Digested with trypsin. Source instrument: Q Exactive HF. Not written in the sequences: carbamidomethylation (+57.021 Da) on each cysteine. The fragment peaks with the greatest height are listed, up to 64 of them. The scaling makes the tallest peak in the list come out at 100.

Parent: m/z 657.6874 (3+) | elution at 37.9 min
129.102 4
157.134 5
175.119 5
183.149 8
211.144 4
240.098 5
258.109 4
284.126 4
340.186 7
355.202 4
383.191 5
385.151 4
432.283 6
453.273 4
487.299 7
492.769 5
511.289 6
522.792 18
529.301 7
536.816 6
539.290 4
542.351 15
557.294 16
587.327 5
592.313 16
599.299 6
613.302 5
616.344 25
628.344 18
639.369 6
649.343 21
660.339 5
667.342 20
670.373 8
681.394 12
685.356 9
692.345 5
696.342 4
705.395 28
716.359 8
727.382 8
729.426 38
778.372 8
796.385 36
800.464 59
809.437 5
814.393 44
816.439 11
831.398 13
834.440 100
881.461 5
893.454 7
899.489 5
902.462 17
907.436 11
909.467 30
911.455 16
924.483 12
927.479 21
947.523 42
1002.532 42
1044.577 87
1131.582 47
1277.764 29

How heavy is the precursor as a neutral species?
By the relation M = (m/z − 1.00728) × 3, M is 1970.040 Da.

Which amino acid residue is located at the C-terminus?
That is lysine (K).

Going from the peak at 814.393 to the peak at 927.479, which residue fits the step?
Here the gap is 113.086, a match for leucine or isoleucine (L/I) with its residue mass of 113.084.

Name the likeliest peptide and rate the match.
- EQIDKAEIPIELCTLAK, 0.99

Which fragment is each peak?
| m/z | ion |
|---|---|
| 129.10 | y1-H2O |
| 183.15 | int. IP-CO |
| 211.14 | int. IP |
| 240.10 | b2-H2O |
| 258.11 | b2 |
| 340.19 | int. EIP |
| 432.28 | y4 |
| 453.27 | int. EIPI |
| 522.79 | y9 2+ |
| 592.31 | y5 |
| 613.30 | int. PIELC |
| 667.34 | b6-H2O |
| 670.37 | y12-H2O 2+ |
| 685.36 | b6 |
| 705.40 | y6 |
| 796.39 | b7-H2O |
| 814.39 | b7 |
| 834.44 | y7 |
| 899.49 | a8 |
| 909.47 | b8-H2O |
| 927.48 | b8 |
| 947.52 | y8 |
| 1044.58 | y9 |

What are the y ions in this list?
y4, y5, y6, y7, y8 and y9.